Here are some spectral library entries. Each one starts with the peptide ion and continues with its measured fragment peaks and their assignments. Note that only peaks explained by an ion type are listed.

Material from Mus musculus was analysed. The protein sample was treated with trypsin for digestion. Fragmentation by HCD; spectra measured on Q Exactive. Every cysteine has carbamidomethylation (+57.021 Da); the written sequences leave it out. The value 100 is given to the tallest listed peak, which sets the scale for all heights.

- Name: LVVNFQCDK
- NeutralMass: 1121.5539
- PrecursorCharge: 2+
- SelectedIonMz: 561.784
84.045 ... 10 = immonium Q-NH3
84.081 ... 14 = immonium K-NH3
86.097 ... 100 = immonium L/I
120.081 ... 33 = immonium F
129.102 ... 18 = y1-H2O
130.086 ... 11 = y1-NH3
133.043 ... 6 = immonium C(cam)
147.113 ... 11 = y1
185.164 ... 56 = a2
213.160 ... 34 = b2
422.171 ... 10 = y3
697.297 ... 9 = y5
811.336 ... 12 = y6
910.407 ... 18 = y7
Chance of being right: 0.99

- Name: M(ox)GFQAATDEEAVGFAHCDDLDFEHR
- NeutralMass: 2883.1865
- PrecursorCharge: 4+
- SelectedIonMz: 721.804
312.176 ... 23 = y2
352.130 ... 27 = b3
551.228 ... 37 = b5
588.289 ... 44 = y4
622.267 ... 24 = b6
672.279 ... 29 = y10++
703.314 ... 21 = y5
707.794 ... 20 = y11++
809.833 ... 73 = y13++
810.342 ... 100 = y13++ isotope
859.381 ... 37 = y14++
859.876 ... 46 = y14++ isotope
894.891 ... 41 = y15++
967.388 ... 27 = b9
1206.496 ... 35 = y9
Chance of being right: 0.99

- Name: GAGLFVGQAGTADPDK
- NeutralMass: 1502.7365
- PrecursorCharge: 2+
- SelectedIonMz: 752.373
120.081 ... 33 = immonium F
147.112 ... 12 = y1
186.086 ... 35 = b3
271.177 ... 47 = a4
299.171 ... 30 = b4
359.192 ... 67 = y3
418.246 ... 37 = a5
446.238 ... 27 = b5
527.294 ... 11 = b6-H2O
774.359 ... 28 = y8
959.439 ... 100 = y10
1058.508 ... 57 = y11
1205.579 ... 38 = y12
Chance of being right: 0.99

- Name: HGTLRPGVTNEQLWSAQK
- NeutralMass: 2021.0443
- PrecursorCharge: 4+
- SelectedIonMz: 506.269
147.112 ... 29 = y1
159.091 ... 57 = immonium W
195.088 ... 33 = b2
242.149 ... 37 = internal-QL
258.143 ... 23 = y2-NH3
275.170 ... 16 = y2
301.649 ... 18 = y5-NH3++
346.208 ... 20 = y3
409.734 ... 52 = b8++
433.240 ... 100 = y4
451.252 ... 30 = b9-H2O++
460.258 ... 41 = b9++
517.281 ... 85 = b10++
572.799 ... 17 = b11-H2O++
573.292 ... 16 = b11-NH3++
581.802 ... 97 = b11++
619.318 ... 99 = y5
645.830 ... 59 = b12++
646.335 ... 74 = b12++ isotope
732.402 ... 39 = y6
Chance of being right: 0.99

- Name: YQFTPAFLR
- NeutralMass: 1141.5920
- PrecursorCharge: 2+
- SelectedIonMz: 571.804
84.045 ... 3 = immonium Q-NH3
86.097 ... 38 = immonium L/I
120.081 ... 12 = immonium F
136.076 ... 100 = immonium Y
175.119 ... 16 = y1
231.114 ... 2 = internal-FT-H2O
249.123 ... 4 = internal-FT
275.102 ... 14 = b2-NH3
292.129 ... 34 = b2
302.183 ... 4 = y5++
316.165 ... 3 = internal-PAF
481.266 ... 4 = y8-H2O++
586.331 ... 3 = y5-NH3
603.361 ... 27 = y5
704.409 ... 12 = y6
851.476 ... 48 = y7
962.508 ... 5 = y8-NH3
Chance of being right: 0.99

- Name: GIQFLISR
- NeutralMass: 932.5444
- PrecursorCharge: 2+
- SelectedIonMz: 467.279
84.045 ... 22 = immonium Q-NH3
86.097 ... 87 = immonium L/I
101.071 ... 51 = immonium Q
120.081 ... 17 = immonium F
143.118 ... 100 = a2
171.113 ... 26 = b2
175.118 ... 9 = y1
201.124 ... 8 = internal-IS
262.150 ... 19 = y2
299.172 ... 18 = b3
373.221 ... 32 = y6-H2O++
375.234 ... 23 = y3
488.319 ... 24 = y4
635.388 ... 24 = y5
763.441 ... 21 = y6
Chance of being right: 0.99